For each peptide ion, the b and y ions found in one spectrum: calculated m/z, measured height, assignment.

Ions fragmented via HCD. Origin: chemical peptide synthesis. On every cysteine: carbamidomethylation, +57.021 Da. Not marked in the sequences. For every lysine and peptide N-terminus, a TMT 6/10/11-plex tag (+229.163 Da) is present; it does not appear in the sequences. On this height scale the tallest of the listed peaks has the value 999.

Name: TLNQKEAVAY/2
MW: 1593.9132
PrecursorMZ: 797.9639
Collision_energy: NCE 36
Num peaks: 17
182.081 30 y1
253.118 30 y2
331.218 190 b1
444.302 110 b2
522.334 130 b5(2+)
558.345 140 b3
586.856 799 b6(2+)
622.374 999 b7(2+)
671.908 549 b8(2+)
686.403 150 b4
707.427 250 b9(2+)
909.524 70 y6
1037.583 40 y7
1151.626 70 y8
1172.704 30 b6
1243.741 20 b7
1264.710 60 y9

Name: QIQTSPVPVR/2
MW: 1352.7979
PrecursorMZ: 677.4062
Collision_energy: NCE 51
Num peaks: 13
175.119 669 y1
274.187 30 y2
358.229 999 b1
371.240 220 y3
471.313 500 b2
567.361 80 y5
599.371 340 b3
654.393 50 y6
700.419 150 b4
755.441 20 y7
787.451 110 b5
883.500 20 y8
996.584 20 y9

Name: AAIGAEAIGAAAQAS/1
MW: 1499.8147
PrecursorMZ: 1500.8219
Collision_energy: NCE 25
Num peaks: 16
301.207 40 b1
372.244 70 b2
485.328 200 b3
542.350 70 b4
575.278 40 y7
613.387 110 b5
742.430 330 b6
813.467 539 b7
926.551 999 b8
983.572 260 b9
1054.609 509 b10
1125.646 619 b11
1196.684 410 b12
1200.622 40 y14
1324.742 350 b13
1395.779 420 b14

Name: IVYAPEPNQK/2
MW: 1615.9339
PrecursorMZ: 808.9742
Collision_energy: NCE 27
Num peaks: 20
343.254 669 b1
376.276 160 y1
442.323 629 b2
471.266 60 y6(2+)
504.334 50 y2
506.785 30 y7(2+)
588.317 10 y8(2+)
605.386 529 b3
618.377 10 y3
637.851 10 y9(2+)
676.423 999 b4
715.430 629 y4
773.476 20 b5
844.473 40 y5
902.518 240 b6
941.525 869 y6
1012.562 240 y7
1113.614 20 b8
1175.626 280 y8
1274.694 220 y9

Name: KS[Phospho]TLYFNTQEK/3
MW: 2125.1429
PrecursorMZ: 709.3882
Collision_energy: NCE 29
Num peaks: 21
294.218 180 b1(2+)
367.716 40 y4(2+)
376.276 999 y1
377.717 360 b2(2+)
428.241 150 b3(2+)
484.783 350 b4(2+)
505.318 539 y2
566.314 529 b5(2+)
587.428 50 b1
633.377 420 y3
639.849 270 b6(2+)
696.870 260 b7(2+)
734.425 470 y4
747.394 50 b8(2+)
848.468 410 y5
875.945 40 b10(2+)
995.536 280 y6
1131.622 60 b5
1158.599 170 y7
1271.683 50 y8
1372.731 80 y9

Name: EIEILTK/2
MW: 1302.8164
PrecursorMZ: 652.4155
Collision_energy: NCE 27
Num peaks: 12
359.213 999 b1
376.276 480 y1
472.297 609 b2
477.323 609 y2
590.407 789 y3
601.339 879 b3
703.492 619 y4
714.424 589 b4
827.508 509 b5
832.534 609 y5
928.555 210 b6
945.618 539 y6

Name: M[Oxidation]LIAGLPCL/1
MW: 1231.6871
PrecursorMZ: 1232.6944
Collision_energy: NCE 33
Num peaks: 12
292.133 120 y2
377.206 360 b1
389.185 559 y3
490.290 509 b2
502.269 60 y4
603.374 629 b3
630.328 10 y6
674.411 460 b4
731.432 999 b5
743.412 10 y7
844.516 859 b6
1101.600 170 b8